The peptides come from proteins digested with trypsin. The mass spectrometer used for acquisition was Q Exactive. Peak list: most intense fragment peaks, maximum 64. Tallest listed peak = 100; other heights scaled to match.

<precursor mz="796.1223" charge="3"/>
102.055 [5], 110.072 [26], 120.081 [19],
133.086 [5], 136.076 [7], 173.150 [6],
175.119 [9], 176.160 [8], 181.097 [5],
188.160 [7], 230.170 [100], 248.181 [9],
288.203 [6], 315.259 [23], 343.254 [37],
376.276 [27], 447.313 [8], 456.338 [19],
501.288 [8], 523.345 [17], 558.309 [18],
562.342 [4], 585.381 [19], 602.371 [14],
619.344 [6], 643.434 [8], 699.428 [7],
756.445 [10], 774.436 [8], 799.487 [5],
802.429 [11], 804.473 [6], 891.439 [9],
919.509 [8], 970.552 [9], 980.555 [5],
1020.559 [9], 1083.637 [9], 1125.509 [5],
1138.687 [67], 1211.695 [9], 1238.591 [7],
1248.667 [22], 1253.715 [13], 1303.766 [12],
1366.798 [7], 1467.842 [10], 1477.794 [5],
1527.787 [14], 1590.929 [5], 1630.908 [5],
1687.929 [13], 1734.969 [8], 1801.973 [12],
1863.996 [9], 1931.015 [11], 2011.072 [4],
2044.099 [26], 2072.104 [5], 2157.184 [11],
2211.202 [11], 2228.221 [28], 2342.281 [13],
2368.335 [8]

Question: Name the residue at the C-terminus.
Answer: Lysine, K.

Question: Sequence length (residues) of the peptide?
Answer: 14 residues in total.

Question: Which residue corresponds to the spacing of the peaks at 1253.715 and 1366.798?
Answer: Observed 113.083, residue mass 113.084, matched to leucine or isoleucine (L/I).

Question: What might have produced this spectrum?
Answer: [+229.1629]-ILENGYTIDK[+229.1629]EEFK[+229.1629] [0.99]

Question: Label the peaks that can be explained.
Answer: 230.170 = cleaved tag | 1138.687 = y5 | 343.254 = b1 | 376.276 = y1 | 2044.099 = y13 | 315.259 = a1 | 1248.667 = b9 | 456.338 = b2 | 120.081 = Imm-F | 585.381 = b3 | 523.345 = y2 | 1253.715 = y6 | 1687.929 = y10 | 1801.973 = y11 | 1931.015 = y12 | 1467.842 = y8 | 756.445 = b5 | 1863.996 = b12 | 1020.559 = b7 | 919.509 = b6 | 1734.969 = b11 | 1366.798 = y7 | 699.428 = b4 | 136.076 = Imm-Y | 102.055 = Imm-E | 1630.908 = y9 | 2011.072 = b13

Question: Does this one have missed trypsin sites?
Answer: missed=1; after K10.

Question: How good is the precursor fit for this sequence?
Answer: Error +2.1 ppm vs. calculated m/z 796.1206.

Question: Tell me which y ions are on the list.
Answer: y1, y2, y5, y6, y7, y8, y9, y10, y11, y12 and y13.